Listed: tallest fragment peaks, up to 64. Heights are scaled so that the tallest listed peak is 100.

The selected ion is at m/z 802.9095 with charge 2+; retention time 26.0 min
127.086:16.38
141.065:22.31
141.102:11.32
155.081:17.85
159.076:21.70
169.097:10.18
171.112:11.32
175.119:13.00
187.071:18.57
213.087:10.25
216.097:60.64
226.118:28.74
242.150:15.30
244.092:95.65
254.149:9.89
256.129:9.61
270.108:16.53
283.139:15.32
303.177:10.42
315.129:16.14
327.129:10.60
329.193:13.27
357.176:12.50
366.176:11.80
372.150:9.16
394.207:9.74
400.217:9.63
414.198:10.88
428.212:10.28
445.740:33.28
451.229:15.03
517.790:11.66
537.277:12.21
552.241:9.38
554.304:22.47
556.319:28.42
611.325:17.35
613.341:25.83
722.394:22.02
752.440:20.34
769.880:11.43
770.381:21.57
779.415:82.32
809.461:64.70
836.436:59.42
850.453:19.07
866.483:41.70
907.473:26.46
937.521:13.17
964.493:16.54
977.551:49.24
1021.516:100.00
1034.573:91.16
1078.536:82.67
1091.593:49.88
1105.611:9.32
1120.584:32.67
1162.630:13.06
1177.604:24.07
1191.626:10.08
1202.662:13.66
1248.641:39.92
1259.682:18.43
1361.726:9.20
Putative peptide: GEIGAVGNAGPAGPAGPRG (prob. 0.80); else GEGIAVGNAGPAGPAGPRG (prob. 0.15)
Two adjacent residues could be the other way round.
Precursor neutral mass: 1603.804 Da
Labelled peaks, assuming the first: 159.08 a2, 187.07 b2, 226.12 internal AGP, 242.15 internal IGA, 283.14 internal GPAG, 329.19 y3, 357.18 b4, 394.21 internal PAGPA, 400.22 a5, 428.21 b5, 451.23 internal PAGPAG, 537.28 y6-NH3, 554.30 y6, 611.33 y7, 779.42 y9, 836.44 y10, 907.47 y11, 1021.52 y12, 1078.54 y13, 1177.60 y14, 1248.64 y15

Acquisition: The material is from Homo sapiens. Sample conditions: clinical group: histologically normal; time: adult; material: lung; extract: SDS-PAGE gel protein fractionation; method: gel fractionation, LTQ Orbitrap Velos; fraction: 06. Peptide fragmentation: HCD.